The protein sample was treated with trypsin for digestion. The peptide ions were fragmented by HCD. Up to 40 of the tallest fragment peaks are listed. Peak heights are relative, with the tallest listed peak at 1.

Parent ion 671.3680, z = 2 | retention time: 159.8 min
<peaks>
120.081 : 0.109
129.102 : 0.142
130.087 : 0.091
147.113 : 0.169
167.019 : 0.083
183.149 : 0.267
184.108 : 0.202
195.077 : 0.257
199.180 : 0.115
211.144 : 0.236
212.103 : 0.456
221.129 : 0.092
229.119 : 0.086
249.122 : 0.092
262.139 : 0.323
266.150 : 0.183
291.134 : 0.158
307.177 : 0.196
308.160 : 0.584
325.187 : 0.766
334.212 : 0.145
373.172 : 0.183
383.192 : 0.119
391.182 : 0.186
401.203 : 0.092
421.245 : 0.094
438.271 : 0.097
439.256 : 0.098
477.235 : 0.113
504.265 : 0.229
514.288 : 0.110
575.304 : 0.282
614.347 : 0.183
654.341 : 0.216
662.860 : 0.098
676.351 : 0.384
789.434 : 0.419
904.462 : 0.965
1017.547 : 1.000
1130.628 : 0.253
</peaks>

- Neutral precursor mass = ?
  In daltons, 1340.721, from (m/z − 1.00728) × 2.

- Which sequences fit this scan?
  NPLLDLTALEDK
Chance of being right: 99%

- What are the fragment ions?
  129.102 is y1-18; 130.087 is y1-17; 147.113 is y1; 183.149 is int. PL-28; 184.108 is a2; 195.077 is b2-17; 211.144 is int. PL; 212.103 is b2; 229.119 is int. LD; 262.139 is y2; 307.177 is b3-18; 308.160 is b3-17; 325.187 is b3; 373.172 is y3-18; 391.182 is y3; 401.203 is int. DLTA; 421.245 is b4-17; 438.271 is b4; 439.256 is int. PLLD; 504.265 is y4; 575.304 is y5; 614.347 is y11^2; 676.351 is y6; 789.434 is y7; 904.462 is y8; 1017.547 is y9; 1130.628 is y10

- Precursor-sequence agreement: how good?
  Error +2.0 ppm vs. calculated m/z 671.3666.